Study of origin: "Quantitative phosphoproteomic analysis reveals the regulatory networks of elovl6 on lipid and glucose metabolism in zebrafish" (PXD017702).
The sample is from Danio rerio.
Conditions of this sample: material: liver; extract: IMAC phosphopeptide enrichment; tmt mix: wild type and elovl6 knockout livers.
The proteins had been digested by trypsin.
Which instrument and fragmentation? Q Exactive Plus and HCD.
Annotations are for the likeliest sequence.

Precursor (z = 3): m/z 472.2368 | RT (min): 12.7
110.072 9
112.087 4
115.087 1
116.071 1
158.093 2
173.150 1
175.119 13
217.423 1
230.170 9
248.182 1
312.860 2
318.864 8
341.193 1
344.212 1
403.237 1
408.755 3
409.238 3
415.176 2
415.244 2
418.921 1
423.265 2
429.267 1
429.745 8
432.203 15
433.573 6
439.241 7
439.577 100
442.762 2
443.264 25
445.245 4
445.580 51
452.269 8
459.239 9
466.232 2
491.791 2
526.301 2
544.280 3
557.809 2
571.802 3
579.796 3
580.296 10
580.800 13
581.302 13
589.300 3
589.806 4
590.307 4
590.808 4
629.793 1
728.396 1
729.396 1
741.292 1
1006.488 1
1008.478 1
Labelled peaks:
175.119,y1
432.203,y3
344.212,b2
459.239,b3
408.755,b4(2+)
158.093,y1-17
415.176,y3-17
429.745,y5-98(2+)
443.264,b5-98(2+)
491.791,b6-98(2+)
571.802,b7-98(2+)
439.577,parent-98(3+)
466.232,parent-18(3+)
112.087,immonium R-17
230.170,cleaved tag
Peptide call: [TMT6plex]-GGDK[TMT6plex]S[Phospho]PC[Carbamidomethyl]R
Conf.: 0.99
Modifications: a TMT 6/10/11-plex tag on the N-terminus, a TMT 6/10/11-plex tag on K4, phosphorylation on S5 and carbamidomethylation on C7
Chemical formula: C49[13C]8H98N15[15N]2O20PS
Error: +3.1 ppm
Share of listed intensity explained: 52%
Backbone bonds with an ion: 5 of 7
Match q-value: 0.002
Protein's organism: Danio rerio
Neutral mass: 1413.689 Da
Residues whose order the peaks leave open: G1-G2, P6-C7